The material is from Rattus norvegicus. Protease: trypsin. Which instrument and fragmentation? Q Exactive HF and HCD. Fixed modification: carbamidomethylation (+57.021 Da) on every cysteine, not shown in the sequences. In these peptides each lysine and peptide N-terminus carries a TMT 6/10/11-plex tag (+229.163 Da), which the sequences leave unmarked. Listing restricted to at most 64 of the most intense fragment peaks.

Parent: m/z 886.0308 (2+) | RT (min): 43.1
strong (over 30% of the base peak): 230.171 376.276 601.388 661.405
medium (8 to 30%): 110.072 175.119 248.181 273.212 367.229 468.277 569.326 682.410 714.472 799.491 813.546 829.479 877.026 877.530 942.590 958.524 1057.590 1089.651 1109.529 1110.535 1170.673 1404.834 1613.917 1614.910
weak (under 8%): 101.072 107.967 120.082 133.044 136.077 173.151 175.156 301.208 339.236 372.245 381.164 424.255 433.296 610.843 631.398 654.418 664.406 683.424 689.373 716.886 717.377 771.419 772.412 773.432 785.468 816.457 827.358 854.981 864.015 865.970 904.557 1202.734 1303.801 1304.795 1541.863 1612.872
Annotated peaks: 376.276: y1+ +K | 601.388: y3+ +PQ | 714.472: y4+ +L | 813.546: y5+ +V | 942.590: y6+ +E | 1089.651: y7+ +F | 1202.734: y8+ +I | 1404.834: y10+ +TT | 367.229: b1+ +H | 468.277: b2+ +T | 569.326: b3+ +T | 682.410: b4+ +I | 829.479: b5+ +F | 958.524: b6+ +E | 1057.590: b7+ +V | 1170.673: b8+ +L | 664.406: b4-H2O+ | 339.236: a1+ | 654.418: a4+ | 877.026: parent-H2O++ | 101.072: immonium Q | 110.072: immonium H | 120.082: immonium F | 230.171: tag ion | 877.530: parent-H2O++ isotope
Proposed sequence: HTTIFEVLPQK
Match probability: 99%
PTMs: only the fixed ones; Molecular formula: C77[13C]8H137N17[15N]2O21; Monoisotopic mass: 1770.0446 Da; Mass error: +1.4 ppm; Matched intensity: 61%; Cleavages seen: 9 of 10; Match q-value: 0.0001; Order not shown by the fragments: P9-Q10